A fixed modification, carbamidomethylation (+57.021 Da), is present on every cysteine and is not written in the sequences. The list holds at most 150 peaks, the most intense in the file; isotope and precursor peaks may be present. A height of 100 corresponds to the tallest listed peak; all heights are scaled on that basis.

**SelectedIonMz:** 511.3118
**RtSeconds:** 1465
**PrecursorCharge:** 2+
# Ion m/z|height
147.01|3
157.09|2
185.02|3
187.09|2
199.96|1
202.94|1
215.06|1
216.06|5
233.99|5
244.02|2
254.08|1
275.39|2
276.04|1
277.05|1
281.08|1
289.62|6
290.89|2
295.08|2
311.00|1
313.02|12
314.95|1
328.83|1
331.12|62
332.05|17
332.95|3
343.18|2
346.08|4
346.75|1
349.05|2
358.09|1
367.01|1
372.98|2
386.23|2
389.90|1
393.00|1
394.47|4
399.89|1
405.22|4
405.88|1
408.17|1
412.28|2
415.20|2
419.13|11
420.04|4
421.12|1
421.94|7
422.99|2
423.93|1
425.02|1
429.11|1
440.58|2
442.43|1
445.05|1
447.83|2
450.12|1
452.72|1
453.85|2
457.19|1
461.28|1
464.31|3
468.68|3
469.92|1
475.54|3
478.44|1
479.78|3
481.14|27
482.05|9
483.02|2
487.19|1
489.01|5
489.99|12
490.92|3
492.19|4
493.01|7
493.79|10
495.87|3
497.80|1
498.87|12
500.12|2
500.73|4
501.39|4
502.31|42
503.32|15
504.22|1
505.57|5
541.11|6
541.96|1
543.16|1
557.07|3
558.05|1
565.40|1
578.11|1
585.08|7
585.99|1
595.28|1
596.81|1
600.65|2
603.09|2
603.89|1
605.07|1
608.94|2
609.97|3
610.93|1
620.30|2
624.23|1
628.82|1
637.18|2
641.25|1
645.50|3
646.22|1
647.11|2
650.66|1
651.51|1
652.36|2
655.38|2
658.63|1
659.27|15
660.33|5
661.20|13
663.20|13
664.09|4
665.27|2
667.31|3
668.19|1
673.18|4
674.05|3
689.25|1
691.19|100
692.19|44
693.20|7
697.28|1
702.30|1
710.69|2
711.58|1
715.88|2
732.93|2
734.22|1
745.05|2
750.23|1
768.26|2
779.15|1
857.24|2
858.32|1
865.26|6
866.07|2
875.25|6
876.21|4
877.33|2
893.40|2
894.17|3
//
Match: RPLNPLPSK (confidence 99%)
Theoretical neutral mass: 1020.6080 Da
Precursor error: +1.0 ppm
Cleavages seen: 5 of 8
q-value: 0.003
Peak labels: 147.01 y1; 233.99 y2; 313.02 y3-H2O; 331.12 y3; 481.14 b4; 482.05 b4 isotope; 502.31 precursor-H2O++; 541.11 y5; 541.96 y5 isotope; 637.18 y6-H2O; 663.20 a6; 673.18 b6-H2O; 691.19 b6; 692.19 b6 isotope; 865.26 y8; 866.07 y8 isotope; 875.25 b8; 876.21 b8 isotope

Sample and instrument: The proteins were cleaved with trypsin. Method used for fragmentation: CID. Fragment tolerance: 0.5 m/z.